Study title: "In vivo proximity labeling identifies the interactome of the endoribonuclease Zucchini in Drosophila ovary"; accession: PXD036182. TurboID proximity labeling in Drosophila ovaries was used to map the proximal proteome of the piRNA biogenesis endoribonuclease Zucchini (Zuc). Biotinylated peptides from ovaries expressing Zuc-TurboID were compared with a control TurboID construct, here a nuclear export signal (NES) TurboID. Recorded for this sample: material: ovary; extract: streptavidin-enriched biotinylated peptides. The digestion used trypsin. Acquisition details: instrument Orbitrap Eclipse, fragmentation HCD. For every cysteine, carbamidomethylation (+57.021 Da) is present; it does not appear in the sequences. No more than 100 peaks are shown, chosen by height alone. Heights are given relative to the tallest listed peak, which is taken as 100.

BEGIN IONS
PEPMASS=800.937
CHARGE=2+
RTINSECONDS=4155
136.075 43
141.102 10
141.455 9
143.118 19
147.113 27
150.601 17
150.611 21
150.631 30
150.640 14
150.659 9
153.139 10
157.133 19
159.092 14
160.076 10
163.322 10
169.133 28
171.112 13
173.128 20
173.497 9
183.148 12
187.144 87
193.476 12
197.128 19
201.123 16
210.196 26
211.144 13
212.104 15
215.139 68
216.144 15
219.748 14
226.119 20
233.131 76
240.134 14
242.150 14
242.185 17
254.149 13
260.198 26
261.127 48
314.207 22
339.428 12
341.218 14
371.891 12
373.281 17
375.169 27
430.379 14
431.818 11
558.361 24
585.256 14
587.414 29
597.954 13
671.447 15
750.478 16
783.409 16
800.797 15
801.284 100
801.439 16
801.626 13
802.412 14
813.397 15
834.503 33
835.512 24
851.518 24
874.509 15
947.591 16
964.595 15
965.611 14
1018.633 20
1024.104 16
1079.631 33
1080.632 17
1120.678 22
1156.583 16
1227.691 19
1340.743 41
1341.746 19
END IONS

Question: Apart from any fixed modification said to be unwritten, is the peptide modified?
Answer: Yes, the peptide is modified: oxidation on M1.

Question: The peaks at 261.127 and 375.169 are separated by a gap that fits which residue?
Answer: For a gap of 114.042, the match is asparagine (N), with residue mass 114.043.

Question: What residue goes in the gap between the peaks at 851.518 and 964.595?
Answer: The spacing of 113.077 matches leucine or isoleucine (L/I), whose residue mass is 113.084.

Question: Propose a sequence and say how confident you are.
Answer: M[+15.9949]LNFDITYTILLK
Probability: 99%
Could also be: none close

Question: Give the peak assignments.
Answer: 136.075 = immonium Y; 147.113 = y1; 197.128 = b2-CH4SO; 233.131 = a2; 242.185 = y2-H2O; 260.198 = y2; 261.127 = b2; 373.281 = y3; 375.169 = b3; 587.414 = y5; 750.478 = y6; 834.503 = y7-NH3; 835.512 = y7-NH3 iso1; 851.518 = y7; 947.591 = y8-NH3; 964.595 = y8; 1079.631 = y9; 1080.632 = y9 iso1; 1340.743 = y11; 1341.746 = y11 iso1

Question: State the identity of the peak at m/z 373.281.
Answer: Identity of m/z 373.281: y3 - the last 3 residues (LLK), charge 1+.

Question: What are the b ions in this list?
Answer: b2 and b3.

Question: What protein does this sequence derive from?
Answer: Eukaryotic translation initiation factor 3 subunit K (eIF3k, Q9W2D9), residues 64 to 76.

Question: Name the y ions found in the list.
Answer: y1, y2, y3, y5, y6, y7, y8, y9 and y11.